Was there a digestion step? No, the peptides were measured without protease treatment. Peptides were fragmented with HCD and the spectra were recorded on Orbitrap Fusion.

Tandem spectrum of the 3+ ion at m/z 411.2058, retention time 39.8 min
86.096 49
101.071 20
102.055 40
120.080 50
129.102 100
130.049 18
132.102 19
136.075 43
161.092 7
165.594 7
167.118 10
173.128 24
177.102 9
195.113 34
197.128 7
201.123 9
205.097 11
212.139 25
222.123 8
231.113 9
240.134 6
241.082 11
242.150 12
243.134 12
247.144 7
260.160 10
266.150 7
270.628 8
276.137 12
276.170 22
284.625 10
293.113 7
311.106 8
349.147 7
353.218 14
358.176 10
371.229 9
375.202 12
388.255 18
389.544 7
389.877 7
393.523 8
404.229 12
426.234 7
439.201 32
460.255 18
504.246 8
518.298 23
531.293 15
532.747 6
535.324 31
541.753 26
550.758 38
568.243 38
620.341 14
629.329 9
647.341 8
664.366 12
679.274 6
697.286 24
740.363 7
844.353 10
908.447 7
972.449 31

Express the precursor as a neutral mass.
The m/z less the proton mass (1.00728), all multiplied by 3, is 1230.596 Da.

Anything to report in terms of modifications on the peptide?
Affirmative: oxidation on M2.

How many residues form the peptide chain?
Length: 9 residues.

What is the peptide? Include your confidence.
KM[Oxidation]YEEFKQL (prob. 0.99)

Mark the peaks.
132.102 [y1], 260.160 [y2], 388.255 [y3], 535.324 [y4], 664.366 [y5], 276.137 [b2], 439.201 [b3], 568.243 [b4], 284.625 [b4^2], 697.286 [b5], 349.147 [b5^2], 844.353 [b6], 972.449 [b7], 550.758 [b8^2], 242.150 [y2-H2O], 243.134 [y2-NH3], 371.229 [y3-NH3], 518.298 [y4-NH3], 647.341 [y5-NH3], 212.139 [b2-CH4SO], 375.202 [b3-CH4SO], 504.246 [b4-CH4SO], 679.274 [b5-H2O], 908.447 [b7-CH4SO], 541.753 [b8-H2O^2], 276.170 [int. FK], 293.113 [int. YE], 311.106 [int. M[Oxidation]Y], 404.229 [int. FKQ], 86.096 [imm(L/I)], 101.071 [imm(Q)], 102.055 [imm(E)], 120.080 [imm(F)], 136.075 [imm(Y)]